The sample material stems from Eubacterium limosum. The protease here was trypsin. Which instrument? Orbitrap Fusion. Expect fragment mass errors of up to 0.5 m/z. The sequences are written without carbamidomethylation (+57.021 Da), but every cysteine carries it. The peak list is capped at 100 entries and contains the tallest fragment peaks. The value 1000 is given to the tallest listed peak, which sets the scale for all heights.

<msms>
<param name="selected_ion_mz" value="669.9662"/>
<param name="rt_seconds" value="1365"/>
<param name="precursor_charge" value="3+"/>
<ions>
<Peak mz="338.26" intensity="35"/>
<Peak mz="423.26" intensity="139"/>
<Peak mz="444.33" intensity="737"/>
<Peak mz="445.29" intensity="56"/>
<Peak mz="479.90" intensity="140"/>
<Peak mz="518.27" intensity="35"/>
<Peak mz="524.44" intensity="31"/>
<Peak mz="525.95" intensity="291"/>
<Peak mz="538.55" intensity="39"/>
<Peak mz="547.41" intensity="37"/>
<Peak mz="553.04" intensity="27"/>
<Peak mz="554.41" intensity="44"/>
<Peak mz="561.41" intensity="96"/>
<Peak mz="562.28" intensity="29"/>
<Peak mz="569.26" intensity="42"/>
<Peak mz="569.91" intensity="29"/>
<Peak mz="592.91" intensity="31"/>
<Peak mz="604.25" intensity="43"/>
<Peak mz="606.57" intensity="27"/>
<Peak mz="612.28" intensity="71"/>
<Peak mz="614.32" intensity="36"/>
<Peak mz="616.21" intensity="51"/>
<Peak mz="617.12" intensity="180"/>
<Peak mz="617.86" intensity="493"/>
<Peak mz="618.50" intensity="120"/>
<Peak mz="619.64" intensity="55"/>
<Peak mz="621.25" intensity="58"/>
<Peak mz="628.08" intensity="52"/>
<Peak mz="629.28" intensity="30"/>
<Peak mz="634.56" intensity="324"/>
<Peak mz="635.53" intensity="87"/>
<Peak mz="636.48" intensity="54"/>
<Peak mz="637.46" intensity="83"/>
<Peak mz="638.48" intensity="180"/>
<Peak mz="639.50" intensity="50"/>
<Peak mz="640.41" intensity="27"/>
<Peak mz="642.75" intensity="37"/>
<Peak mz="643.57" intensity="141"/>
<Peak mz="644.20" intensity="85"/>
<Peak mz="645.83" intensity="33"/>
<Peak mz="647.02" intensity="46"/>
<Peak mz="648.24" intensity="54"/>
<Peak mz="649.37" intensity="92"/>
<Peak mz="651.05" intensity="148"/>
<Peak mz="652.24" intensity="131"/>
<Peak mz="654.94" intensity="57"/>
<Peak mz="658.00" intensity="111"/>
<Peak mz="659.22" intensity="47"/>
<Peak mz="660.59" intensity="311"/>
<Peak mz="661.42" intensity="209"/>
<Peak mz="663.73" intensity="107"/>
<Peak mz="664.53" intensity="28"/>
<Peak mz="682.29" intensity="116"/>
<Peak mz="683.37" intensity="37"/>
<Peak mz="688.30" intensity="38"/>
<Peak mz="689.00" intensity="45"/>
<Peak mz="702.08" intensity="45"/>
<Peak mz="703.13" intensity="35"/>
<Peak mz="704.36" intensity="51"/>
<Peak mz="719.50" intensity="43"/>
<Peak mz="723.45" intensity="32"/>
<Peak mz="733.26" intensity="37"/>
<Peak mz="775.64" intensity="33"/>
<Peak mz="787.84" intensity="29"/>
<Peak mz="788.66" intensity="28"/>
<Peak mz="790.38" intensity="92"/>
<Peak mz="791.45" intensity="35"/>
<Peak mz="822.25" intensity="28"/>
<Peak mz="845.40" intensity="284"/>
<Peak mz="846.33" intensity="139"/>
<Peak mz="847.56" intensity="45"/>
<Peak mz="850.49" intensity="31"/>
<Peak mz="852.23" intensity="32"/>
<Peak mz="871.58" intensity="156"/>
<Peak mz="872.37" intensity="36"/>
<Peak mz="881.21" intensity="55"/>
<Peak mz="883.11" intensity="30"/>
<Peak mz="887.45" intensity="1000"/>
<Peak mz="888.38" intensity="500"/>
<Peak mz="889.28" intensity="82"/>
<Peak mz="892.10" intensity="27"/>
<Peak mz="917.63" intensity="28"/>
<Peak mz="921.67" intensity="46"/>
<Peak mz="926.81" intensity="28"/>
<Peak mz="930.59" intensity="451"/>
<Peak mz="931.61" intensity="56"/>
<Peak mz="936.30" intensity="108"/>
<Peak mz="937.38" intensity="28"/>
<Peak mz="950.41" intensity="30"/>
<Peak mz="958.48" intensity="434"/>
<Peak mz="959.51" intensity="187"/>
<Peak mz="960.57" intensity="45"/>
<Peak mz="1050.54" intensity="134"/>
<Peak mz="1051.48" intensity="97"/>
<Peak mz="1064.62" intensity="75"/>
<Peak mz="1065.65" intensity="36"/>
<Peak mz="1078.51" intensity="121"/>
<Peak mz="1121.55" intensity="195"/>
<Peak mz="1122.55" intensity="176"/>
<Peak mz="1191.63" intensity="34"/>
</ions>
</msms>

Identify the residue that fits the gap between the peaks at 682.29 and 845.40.
Between the peaks lies a gap of 163.11, matching tyrosine (Y), for which the residue mass is 163.06.

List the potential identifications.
{"HETADQYLYPGEEHYR": 0.99}

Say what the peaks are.
338.26 y(2), 423.26 b(7)++, 444.33 y(7)++, 479.90 b(8)++, 525.95 y(8)++, 561.41 b(9)++, 604.25 y(4), 638.48 b(11)++, 682.29 b(6), 683.37 b(6) isotope, 790.38 y(6), 791.45 y(6) isotope, 845.40 b(7), 846.33 b(7) isotope, 871.58 y(14)++, 887.45 y(7), 888.38 y(7) isotope, 936.30 y(15)++, 958.48 b(8), 959.51 b(8) isotope, 1050.54 y(8), 1051.48 y(8) isotope, 1121.55 b(9), 1122.55 b(9) isotope

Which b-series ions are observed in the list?
b6, b7, b8, b9 and b11.

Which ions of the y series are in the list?
y2, y4, y6, y7, y8, y14 and y15.

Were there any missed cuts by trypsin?
There are none.

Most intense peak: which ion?
Assignment for m/z 887.45: y(7), i.e. the last 7 residues (PGEEHYR), charge 1+.